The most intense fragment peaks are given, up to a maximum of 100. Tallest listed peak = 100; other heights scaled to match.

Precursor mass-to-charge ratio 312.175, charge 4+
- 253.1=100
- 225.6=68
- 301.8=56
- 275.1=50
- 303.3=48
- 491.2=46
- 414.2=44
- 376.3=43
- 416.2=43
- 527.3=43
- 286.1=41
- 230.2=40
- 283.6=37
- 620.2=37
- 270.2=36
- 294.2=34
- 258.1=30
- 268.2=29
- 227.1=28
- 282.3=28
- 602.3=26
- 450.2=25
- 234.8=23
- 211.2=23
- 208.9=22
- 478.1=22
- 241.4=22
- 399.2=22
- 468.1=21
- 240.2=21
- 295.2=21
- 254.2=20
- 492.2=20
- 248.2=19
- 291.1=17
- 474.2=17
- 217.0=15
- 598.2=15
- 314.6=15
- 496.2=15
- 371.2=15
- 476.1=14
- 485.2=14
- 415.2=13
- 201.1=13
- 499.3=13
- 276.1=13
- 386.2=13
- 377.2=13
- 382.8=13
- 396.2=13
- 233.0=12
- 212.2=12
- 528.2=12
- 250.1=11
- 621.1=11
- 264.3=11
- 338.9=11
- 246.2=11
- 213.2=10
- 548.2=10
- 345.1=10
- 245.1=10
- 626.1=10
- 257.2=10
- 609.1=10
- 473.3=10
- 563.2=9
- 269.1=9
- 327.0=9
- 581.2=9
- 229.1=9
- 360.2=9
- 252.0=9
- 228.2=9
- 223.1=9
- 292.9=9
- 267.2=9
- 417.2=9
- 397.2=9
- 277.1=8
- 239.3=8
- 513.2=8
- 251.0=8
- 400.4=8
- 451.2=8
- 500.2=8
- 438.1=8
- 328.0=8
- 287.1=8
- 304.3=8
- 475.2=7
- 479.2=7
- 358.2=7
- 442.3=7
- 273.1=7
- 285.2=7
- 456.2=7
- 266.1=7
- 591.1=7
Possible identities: {"LREQVEDTKK": "99%"}
Modifications: none
Monoisotopic mass: 1244.6725 Da
Intensity explained: 18%
Cleavages seen: 7 of 9
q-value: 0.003
Species: Bacillus subtilis
Explained peaks:
270.2 → b2
275.1 → y2
358.2 → y3-H2O
376.3 → y3
377.2 → y3 isotope
399.2 → b3
491.2 → y4
492.2 → y4 isotope
527.3 → b4
528.2 → b4 isotope
620.2 → y5
621.1 → y5 isotope

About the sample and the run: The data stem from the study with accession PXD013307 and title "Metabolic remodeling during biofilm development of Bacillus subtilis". Derived from Bacillus subtilis subsp. subtilis NCIB 3610 = ATCC 6051 = DSM 10. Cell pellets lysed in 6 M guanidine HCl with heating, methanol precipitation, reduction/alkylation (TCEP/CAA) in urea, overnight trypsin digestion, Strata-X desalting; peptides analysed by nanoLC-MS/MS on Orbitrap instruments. Recorded for this sample: strain: NCIB 3610; material: pellicle biofilm cells; time: 32 h. Protein cleavage by trypsin. Fragmented using HCD. Fragments were measured at unit resolution, so match them within 0.5 m/z.